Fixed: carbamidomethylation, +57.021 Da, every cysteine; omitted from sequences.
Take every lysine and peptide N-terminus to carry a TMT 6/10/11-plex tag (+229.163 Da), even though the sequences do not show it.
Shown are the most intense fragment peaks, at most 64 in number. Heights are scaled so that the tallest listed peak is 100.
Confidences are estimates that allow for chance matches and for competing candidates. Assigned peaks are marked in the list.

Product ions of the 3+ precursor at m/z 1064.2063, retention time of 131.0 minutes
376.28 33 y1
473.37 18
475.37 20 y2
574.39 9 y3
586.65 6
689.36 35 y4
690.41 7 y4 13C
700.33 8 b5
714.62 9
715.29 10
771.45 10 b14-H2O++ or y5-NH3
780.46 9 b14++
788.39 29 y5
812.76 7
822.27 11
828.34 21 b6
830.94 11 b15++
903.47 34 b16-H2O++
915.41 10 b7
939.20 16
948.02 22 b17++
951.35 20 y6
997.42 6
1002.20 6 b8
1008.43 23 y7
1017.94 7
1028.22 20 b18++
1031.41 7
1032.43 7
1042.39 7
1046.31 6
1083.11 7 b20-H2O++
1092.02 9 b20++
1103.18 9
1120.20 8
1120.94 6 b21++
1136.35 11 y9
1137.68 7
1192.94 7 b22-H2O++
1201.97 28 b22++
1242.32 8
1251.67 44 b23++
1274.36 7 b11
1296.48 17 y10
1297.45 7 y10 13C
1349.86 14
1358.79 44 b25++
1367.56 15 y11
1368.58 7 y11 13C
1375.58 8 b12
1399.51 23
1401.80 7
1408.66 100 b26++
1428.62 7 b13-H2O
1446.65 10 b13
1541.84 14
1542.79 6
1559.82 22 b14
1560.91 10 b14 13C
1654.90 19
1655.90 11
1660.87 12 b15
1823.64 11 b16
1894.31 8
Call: ADVNAQSSTGNTALTYACAGGYVDVVK (99%)
Modifications: only the fixed ones
Elemental formula: C131[13C]8H222N34[15N]2O47S
Calculated mass: 3189.6018 Da
Precursor mass error: -1.5 ppm
Bonds covered: 19 of 26
Protein: Ankyrin repeat domain-containing protein 17 (ANKRD17, O75179)
Position in protein: 325-351
Protein's organism: Homo sapiens
Order not fixed by the main ion series: A1-A5, T9-N11, A19-G20

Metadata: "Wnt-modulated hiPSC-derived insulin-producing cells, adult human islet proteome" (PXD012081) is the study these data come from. Sample from Homo sapiens. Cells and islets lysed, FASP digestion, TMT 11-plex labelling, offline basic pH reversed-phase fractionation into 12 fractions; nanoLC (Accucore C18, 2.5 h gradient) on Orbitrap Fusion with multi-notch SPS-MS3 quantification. Protein digestion was performed with trypsin. Recorded with CID fragmentation (instrument: Orbitrap Fusion). Fragment tolerance: 0.5 m/z.